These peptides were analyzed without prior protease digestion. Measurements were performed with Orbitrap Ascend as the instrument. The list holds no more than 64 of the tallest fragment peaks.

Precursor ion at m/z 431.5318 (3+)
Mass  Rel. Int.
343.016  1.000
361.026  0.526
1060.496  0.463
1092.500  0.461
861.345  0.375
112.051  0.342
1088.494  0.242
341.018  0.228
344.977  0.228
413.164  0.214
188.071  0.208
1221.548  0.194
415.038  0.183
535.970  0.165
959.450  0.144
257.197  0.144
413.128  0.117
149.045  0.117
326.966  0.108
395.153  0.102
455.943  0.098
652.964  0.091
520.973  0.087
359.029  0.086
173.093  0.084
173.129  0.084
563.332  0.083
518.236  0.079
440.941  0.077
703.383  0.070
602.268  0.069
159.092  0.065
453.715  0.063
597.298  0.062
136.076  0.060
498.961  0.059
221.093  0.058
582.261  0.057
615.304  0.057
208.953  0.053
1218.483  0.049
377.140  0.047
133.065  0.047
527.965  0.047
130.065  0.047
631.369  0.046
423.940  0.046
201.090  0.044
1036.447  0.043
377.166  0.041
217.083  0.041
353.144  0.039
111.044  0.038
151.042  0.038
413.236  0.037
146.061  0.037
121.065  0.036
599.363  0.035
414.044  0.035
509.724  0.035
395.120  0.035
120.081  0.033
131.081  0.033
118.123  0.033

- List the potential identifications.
  AEMNRRSNEW
Reliability: highly likely, 95%

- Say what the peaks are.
  159.09,imm(W)
173.09,a2
201.09,b2
602.27,b5
959.45,b8
1060.50,a9
1088.49,b9
1092.50,y8
1221.55,y9

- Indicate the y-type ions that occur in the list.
  y8 and y9.

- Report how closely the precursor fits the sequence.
  From the calculated m/z, 431.5315, an error of +0.6 ppm follows.

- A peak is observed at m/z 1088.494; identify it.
  For m/z 1088.494, the assignment is b9: the first 9 residues (AEMNRRSNE), charge 1+.